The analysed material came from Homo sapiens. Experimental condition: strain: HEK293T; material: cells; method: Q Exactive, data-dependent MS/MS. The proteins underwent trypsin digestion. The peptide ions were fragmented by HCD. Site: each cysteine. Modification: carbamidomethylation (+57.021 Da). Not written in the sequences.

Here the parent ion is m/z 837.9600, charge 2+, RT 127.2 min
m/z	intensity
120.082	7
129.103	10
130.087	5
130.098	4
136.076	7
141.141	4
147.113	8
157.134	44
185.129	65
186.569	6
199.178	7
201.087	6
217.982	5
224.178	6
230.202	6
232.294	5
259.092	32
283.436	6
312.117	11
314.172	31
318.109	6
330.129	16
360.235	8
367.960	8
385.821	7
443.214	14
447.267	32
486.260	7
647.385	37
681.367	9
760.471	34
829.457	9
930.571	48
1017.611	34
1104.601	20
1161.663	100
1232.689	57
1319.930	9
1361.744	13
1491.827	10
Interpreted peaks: 129.103 = y1-H2O, 130.087 = y1-NH3, 147.113 = y1, 157.134 = a2, 185.129 = b2, 201.087 = internal-EA, 259.092 = internal-EE, 312.117 = internal-EEA-H2O, 314.172 = b3, 330.129 = internal-EEA, 360.235 = y3, 443.214 = b4, 447.267 = y4, 647.385 = y6, 681.367 = y14^2, 760.471 = y7, 930.571 = y9, 1017.611 = y10, 1161.663 = y12, 1232.689 = y13, 1361.744 = y14
Suggested sequence: ALEEAGSSGILSLSGRK 99%
Elemental formula: C70H123N21O26
Calculated monoisotopic mass: 1673.8948 Da
Share of listed intensity explained: 81%
Source protein: Leucine-rich repeat and calponin homology domain-containing protein 2 (LRCH2, Q5VUJ6)
Neutral mass: 1673.905 Da